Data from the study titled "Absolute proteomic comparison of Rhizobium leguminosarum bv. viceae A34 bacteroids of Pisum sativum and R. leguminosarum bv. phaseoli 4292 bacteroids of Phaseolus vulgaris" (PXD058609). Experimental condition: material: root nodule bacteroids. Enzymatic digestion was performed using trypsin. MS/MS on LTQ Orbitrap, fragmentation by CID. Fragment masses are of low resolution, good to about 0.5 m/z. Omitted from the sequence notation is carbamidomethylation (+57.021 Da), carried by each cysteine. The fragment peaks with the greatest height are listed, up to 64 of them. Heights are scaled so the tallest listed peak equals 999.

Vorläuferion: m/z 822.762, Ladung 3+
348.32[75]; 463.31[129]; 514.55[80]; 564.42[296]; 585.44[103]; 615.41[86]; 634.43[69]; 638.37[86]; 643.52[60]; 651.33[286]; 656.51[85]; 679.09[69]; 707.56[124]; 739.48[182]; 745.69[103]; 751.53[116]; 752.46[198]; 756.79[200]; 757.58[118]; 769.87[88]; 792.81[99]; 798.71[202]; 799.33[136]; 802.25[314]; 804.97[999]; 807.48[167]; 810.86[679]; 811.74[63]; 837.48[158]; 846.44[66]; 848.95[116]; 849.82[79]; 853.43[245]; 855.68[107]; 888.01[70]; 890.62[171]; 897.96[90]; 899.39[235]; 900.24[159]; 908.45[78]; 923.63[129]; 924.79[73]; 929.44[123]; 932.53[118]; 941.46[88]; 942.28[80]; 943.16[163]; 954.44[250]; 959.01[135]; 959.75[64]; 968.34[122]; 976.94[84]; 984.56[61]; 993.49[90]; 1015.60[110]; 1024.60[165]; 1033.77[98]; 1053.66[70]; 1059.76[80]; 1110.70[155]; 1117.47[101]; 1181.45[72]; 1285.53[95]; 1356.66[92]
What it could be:
1. LTSVIAATATDAAVAGVTTTSTDNSK: 0.99
Modifications: none; Calculated monoisotopic mass: 2465.2497 Da; Share of listed intensity explained: 49%; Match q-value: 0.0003; Source protein: Tyrosinase (GGE66_006743, A0A7W7E3W6); Organism: Rhizobium leguminosarum; Neutral mass: 2465.264 Da; Stretches of unproven order: L1-V4, A9-T10, D11-V14, N24-K26
Peak labels:
348.32	y3
463.31	y4
514.55	b5
564.42	y5
585.44	b6
638.37	b7-H2O
643.52	b14²⁺
651.33	y6
656.51	b7
679.09	b15²⁺
707.56	b16²⁺
739.48	b8-H2O
752.46	y7
769.87	y16²⁺
798.71	b18-H2O²⁺
807.48	b18²⁺
810.86	y17-H2O²⁺
846.44	y18-H2O²⁺
853.43	y8
855.68	y18²⁺
908.45	b20²⁺
929.44	b10
941.46	y20²⁺
943.16	b21-H2O²⁺
954.44	y9
976.94	y21²⁺
1033.77	y22²⁺
1053.66	y10
1110.70	y11
1181.45	y12
1356.66	b15